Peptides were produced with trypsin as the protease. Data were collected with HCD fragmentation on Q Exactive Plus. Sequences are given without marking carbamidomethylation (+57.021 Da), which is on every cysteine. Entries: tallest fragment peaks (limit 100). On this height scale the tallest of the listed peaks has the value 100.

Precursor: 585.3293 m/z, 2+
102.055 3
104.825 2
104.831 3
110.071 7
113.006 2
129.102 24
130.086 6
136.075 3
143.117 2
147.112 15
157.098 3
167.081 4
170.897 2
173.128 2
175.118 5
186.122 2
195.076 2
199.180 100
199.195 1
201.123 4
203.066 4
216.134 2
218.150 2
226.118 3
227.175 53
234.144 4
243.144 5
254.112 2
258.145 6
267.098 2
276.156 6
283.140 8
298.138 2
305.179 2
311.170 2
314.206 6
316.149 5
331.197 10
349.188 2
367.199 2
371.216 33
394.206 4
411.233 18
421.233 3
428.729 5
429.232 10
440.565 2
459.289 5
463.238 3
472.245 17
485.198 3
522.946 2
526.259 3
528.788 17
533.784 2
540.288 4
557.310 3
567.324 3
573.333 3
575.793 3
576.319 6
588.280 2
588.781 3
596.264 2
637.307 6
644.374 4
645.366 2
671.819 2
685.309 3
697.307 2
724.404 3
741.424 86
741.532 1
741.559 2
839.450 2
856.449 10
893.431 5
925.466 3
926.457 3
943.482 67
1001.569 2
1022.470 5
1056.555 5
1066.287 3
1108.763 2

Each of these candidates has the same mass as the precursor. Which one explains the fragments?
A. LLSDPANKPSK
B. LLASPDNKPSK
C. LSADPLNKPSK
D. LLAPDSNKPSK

A; LLSDPANKPSK. Ion matches (b and y): 18 for A, 11 for B, 9 for C and 11 for D.

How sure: 0.99
Assigned peaks: 147.112 (y1), 234.144 (y2), 331.197 (y3), 459.289 (y4), 573.333 (y5), 644.374 (y6), 741.424 (y7), 371.216 (y7 2+), 856.449 (y8), 428.729 (y8 2+), 943.482 (y9), 472.245 (y9 2+), 1056.555 (y10), 528.788 (y10 2+), 227.175 (b2), 314.206 (b3), 429.232 (b4), 839.450 (b8), 129.102 (y1-H2O), 130.086 (y1-NH3), 216.134 (y2-H2O), 724.404 (y7-NH3), 925.466 (y9-H2O), 926.457 (y9-NH3), 463.238 (y9-H2O 2+), 411.233 (b8-H2O 2+), 199.180 (a2), 576.319 (p-H2O 2+), 173.128 (internal-LS-CO), 201.123 (internal-LS), 203.066 (internal-SD), 243.144 (internal-NK), 283.140 (internal-PAN), 298.138 (internal-LSD-H2O), 316.149 (internal-LSD)